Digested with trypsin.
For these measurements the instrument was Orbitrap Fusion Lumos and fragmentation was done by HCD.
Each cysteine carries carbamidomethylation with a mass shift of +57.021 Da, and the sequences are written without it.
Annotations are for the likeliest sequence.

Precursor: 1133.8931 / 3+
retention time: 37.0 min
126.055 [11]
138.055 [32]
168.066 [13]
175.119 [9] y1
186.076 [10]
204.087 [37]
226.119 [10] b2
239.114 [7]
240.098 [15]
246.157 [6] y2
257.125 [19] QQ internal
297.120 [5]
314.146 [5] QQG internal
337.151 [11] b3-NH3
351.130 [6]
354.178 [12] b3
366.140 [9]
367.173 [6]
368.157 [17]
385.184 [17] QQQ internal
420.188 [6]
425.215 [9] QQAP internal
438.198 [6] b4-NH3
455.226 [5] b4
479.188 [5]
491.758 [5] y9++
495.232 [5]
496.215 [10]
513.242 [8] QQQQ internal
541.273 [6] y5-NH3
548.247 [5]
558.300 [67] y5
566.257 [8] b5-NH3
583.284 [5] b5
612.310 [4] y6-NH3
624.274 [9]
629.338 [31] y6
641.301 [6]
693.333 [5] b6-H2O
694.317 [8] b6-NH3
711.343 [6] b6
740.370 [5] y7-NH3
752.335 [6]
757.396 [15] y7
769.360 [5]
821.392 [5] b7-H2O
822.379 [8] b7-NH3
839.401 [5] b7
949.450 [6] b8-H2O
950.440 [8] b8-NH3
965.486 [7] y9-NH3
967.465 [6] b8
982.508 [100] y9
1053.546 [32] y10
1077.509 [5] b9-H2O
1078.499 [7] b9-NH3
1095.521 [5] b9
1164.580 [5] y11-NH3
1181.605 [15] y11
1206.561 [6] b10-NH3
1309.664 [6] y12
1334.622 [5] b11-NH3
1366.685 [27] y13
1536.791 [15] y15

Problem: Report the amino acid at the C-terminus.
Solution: Arginine (R)

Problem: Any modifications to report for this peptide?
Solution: No, nothing to report.

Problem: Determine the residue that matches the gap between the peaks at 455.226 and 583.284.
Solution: A gap of 128.058 fits glutamine (Q), residue mass 128.059.

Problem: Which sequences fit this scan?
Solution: QPQTQQQQQQQQQQQGLGQQAPQQAPSQAR (high)

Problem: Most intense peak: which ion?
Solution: For m/z 982.508, the assignment is y9: the last 9 residues (PQQAPSQAR), charge 1+.

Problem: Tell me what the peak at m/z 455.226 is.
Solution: m/z 455.226 = b4; the first 4 residues (QPQT), charge 1+.

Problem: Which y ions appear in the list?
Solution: y1, y2, y5, y6, y7, y9, y10, y11, y12, y13 and y15.

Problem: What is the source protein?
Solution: Protein bassoon (Bsn, O88737, Mus musculus), residues 3784 to 3813.